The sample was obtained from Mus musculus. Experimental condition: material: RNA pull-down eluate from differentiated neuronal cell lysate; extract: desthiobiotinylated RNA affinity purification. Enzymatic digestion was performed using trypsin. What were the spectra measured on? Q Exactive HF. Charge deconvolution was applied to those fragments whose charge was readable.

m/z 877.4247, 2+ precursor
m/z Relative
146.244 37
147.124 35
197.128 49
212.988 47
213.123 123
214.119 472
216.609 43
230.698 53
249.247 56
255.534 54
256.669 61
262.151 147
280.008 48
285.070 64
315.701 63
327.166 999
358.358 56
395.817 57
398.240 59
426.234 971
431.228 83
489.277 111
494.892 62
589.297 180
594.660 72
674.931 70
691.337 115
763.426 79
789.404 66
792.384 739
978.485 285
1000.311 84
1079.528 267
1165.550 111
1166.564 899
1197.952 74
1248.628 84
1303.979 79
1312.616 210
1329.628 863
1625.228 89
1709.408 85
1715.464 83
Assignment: LAEQFAAGEVLTDM(+15.99)SR - possible, 60%
Ions assigned: 262.151 (y2); 1165.550 (y11); 1312.616 (y12); 589.297 (b5); 1248.628 (y12-64)